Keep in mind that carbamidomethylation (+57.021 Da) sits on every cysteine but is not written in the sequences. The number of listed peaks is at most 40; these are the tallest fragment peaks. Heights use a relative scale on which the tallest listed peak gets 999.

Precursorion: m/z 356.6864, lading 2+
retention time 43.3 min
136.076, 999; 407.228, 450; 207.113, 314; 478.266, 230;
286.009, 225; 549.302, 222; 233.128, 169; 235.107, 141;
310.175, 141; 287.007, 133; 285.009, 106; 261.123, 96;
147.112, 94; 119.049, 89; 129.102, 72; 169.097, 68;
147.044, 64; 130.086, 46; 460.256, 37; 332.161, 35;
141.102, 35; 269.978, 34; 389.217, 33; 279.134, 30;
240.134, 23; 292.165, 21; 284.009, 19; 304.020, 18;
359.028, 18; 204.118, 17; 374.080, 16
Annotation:
147.112  y(1)
310.175  y(2)
407.228  y(3)
478.266  y(4)
549.302  y(5)
235.107  b(2)
129.102  y(1)-H2O
130.086  y(1)-NH3
292.165  y(2)-H2O
389.217  y(3)-H2O
460.256  y(4)-H2O
207.113  a(2)
141.102  internal AP-CO
169.097  internal AP
233.128  internal PY-CO
240.134  internal AAP
261.123  internal PY
332.161  internal APY
136.076  imm. Y
Hits:
1. YAAPYK: 99%
Molecular formula: C35H49N7O9
Cleavages seen: 5 of 5
Protein's organism: Homo sapiens
Stretches of unproven order: none

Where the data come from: Material from Homo sapiens was analysed. Tandem mass spectra were obtained by HCD.